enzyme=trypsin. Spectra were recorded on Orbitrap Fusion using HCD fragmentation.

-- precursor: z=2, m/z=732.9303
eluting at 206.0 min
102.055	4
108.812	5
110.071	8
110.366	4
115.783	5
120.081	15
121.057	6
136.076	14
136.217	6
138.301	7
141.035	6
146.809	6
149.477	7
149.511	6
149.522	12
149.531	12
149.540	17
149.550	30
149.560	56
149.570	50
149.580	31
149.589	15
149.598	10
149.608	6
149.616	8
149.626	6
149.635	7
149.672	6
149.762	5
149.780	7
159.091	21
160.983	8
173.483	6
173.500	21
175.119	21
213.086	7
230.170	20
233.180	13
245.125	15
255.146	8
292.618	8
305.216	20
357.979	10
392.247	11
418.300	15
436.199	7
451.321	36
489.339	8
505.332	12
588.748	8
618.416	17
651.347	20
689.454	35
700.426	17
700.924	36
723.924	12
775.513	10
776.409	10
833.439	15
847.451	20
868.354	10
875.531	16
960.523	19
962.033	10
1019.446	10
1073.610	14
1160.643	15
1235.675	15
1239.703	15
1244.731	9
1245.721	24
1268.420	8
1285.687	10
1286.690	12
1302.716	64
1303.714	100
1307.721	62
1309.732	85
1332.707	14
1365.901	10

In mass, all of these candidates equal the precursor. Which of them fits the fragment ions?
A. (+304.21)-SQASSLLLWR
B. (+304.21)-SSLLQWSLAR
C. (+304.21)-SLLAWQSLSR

The peptide is (+304.21)-SLLAWQSLSR (C). Matched fragment ions of the b and y series: 3 for A, 3 for B and 10 for C.

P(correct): 0.99
Labelled peaks: 159.091 is W immonium | 175.119 is y1 | 245.125 is y2-NH3 | 305.216 is intact tag | 392.247 is b1 | 505.332 is b2 | 618.416 is b3 | 689.454 is b4 | 723.924 is parent-H2O++ | 776.409 is y6 | 847.451 is y7 | 875.531 is b5 | 960.523 is y8 | 1073.610 is y9